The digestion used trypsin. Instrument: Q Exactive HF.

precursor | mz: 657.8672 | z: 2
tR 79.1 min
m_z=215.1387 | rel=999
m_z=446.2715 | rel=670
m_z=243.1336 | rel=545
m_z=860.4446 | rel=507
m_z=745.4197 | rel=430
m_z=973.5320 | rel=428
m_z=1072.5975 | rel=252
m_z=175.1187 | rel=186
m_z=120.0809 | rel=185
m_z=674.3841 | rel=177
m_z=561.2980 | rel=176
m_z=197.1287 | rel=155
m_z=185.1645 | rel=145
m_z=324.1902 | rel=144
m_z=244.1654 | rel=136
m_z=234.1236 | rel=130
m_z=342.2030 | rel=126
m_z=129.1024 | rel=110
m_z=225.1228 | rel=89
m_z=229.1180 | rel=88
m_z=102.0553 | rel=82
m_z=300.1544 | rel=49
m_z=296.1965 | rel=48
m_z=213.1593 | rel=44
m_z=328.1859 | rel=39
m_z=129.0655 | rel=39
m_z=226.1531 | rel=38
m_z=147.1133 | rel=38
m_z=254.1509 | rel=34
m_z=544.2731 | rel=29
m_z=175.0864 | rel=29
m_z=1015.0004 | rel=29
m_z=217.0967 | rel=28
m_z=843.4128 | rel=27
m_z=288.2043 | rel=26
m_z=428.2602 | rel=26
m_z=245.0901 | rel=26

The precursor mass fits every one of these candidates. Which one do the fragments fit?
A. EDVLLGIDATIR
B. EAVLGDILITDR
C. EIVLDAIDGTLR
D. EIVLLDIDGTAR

C

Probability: 99%
Explained peaks: 102.0553 a1; 175.1187 y1; 185.1645 internal IV-28; 213.1593 internal IV; 215.1387 a2; 225.1228 b2-18; 229.1180 internal LD; 243.1336 b2; 288.2043 y2; 300.1544 internal LDA; 324.1902 b3-18; 328.1859 internal VLD; 342.2030 b3; 428.2602 y4-18; 446.2715 y4; 544.2731 y5-17; 561.2980 y5; 674.3841 y6; 745.4197 y7; 843.4128 y8-17; 860.4446 y8; 973.5320 y9; 1072.5975 y10